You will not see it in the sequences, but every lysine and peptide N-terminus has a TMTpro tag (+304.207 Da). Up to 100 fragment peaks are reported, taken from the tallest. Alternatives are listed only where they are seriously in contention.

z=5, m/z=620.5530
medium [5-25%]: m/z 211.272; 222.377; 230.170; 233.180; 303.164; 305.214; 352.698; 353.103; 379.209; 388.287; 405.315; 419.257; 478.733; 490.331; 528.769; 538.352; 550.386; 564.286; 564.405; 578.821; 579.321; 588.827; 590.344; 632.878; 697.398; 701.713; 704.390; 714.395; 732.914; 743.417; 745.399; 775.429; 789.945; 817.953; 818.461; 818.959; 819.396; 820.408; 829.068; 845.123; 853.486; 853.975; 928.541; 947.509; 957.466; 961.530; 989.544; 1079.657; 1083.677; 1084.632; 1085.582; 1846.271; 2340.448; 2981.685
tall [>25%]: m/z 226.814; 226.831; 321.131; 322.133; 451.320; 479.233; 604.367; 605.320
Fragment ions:
cleaved tag: 305.214
internal QHI: 379.209
b1: 419.257
y1: 451.320
y2: 550.386
b6(2+): 604.367
b3: 605.320
b7(2+): 632.878
b8(2+): 697.398
b4: 704.390
b9(2+): 732.914
b17(3+): 743.417
b5: 775.429
b11(2+): 789.945
y13(2+): 817.953
y13(2+)+i: 818.461
y13(2+)+2i: 818.959
y14(2+): 853.486
y6: 928.541
Rank 1: NADVAKGEAGGITQHIGAYSVK
Probability correct: 99%
Mods: only the fixed ones; Elemental formula: C118[13C]21H227N31[15N]6O41; Theoretical neutral mass: 3097.7342 Da; Share of listed intensity explained: 42%; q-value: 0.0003; Protein match: Translation initiation factor IF-2 (infB, Q6MMS6); Protein positions: 493-514; Measured neutral mass: 3097.729 Da; Order taken from the database: A2-D3, I12-I16, A18-S20

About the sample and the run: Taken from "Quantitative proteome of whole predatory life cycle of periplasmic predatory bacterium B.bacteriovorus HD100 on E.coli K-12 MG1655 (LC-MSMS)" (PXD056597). Organism: Bdellovibrio bacteriovorus HD100. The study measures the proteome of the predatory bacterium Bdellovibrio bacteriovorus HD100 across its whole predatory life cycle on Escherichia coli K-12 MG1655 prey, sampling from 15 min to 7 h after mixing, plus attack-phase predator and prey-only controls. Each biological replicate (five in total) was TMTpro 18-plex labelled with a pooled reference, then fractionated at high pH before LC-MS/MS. Sample details: strain: HD100 and K-12 MG1655; material: cell pellet; genotype: wild type; medium: Ca/HEPES buffer. The protease used was trypsin. Spectrometer: Orbitrap Fusion Lumos.